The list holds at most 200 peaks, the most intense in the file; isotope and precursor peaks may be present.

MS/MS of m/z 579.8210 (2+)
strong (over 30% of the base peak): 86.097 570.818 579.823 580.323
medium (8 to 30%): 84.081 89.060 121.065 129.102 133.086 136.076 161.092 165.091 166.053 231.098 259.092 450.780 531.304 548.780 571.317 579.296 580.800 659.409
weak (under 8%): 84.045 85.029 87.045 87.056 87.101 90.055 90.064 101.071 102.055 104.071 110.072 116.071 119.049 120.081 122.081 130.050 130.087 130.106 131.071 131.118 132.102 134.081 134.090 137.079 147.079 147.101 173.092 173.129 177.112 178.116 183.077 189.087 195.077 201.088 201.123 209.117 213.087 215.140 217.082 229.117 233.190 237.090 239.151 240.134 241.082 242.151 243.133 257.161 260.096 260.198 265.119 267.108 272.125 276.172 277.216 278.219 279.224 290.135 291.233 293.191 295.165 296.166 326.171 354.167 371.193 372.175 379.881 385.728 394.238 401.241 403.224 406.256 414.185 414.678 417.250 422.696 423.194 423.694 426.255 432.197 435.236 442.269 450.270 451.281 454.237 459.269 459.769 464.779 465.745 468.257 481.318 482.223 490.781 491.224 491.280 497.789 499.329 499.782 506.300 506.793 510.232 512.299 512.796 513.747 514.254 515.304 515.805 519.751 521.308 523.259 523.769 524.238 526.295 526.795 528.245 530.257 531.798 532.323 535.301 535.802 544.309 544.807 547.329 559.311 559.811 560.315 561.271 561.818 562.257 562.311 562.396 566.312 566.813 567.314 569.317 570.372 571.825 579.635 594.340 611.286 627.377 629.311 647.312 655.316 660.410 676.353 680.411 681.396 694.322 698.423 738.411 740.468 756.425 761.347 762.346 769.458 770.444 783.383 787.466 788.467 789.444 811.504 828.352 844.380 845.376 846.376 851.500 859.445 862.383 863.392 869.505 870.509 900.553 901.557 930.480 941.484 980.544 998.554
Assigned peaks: 90.055 (y(1) +A); 161.092 (y(2) +A); 290.135 (y(3) +E); 403.224 (y(4) +L); 531.304 (y(5) +K); 659.409 (y(6) +K); 787.466 (y(7) +Q); 394.238 (y(7)++); 900.553 (y(8) +I); 450.780 (y(8)++); 515.304 (y(9)++ +E); 259.092 (b(2) +EE); 372.175 (b(3) +I); 756.425 (b(6) +QKK); 869.505 (b(7) +L); 998.554 (b(8) +E); 499.782 (b(8)++); 535.301 (b(9)++ +A); 272.125 (y(3)-H2O); 769.458 (y(7)-H2O); 770.444 (y(7)-NH3); 385.728 (y(7)-NH3++); 442.269 (y(8)-NH3++); 506.300 (y(9)-H2O++); 506.793 (y(9)-NH3++); 241.082 (b(2)-H2O); 354.167 (b(3)-H2O); 482.223 (b(4)-H2O); 738.411 (b(6)-H2O); 851.500 (b(7)-H2O); 426.255 (b(7)-H2O++); 980.544 (b(8)-H2O); 490.781 (b(8)-H2O++); 526.295 (b(9)-H2O++); 102.055 (a(1)); 231.098 (a(2)); 570.818 (precursor-H2O++); 579.823 (precursor++); 371.193 (int(EIQ)); 499.329 (int(KKLE)); 84.045 (immonium E-H2O); 84.081 (immonium K-NH3); 86.097 (immonium L/I); 101.071 (immonium Q); 87.101 (immonium L/I iso1); 260.096 (b(2) iso1); 451.281 (y(8)++ iso1); 491.280 (b(8)-H2O++ iso1); 515.805 (y(9)++ iso1); 526.795 (b(9)-H2O++ iso1); 535.802 (b(9)++ iso1); 571.317 (precursor-H2O++ iso1); 580.323 (precursor++ iso1); 660.410 (y(6) iso1); 788.467 (y(7) iso1); 870.509 (b(7) iso1); 901.557 (y(8) iso1)
ID: EEIQKKLEAA
How sure: near certain
Modifications: none | Formula: C50H87N13O18 | Share of listed intensity explained: 49% | Bond coverage: 9 of 9 | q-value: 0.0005 | Neutral mass: 1157.627 Da

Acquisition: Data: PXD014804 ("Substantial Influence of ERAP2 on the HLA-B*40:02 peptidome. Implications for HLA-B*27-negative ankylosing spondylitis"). organism=Homo sapiens. Sample details: strain: HMy2.C1R transfected with HLA-B*40:02; material: B lymphoblastoid cells; extract: HLA class I-bound peptides (W6/32 immunoaffinity, acid elution). No protease step here; the peptides were measured undigested. For these measurements the instrument was Q Exactive and fragmentation was done by HCD.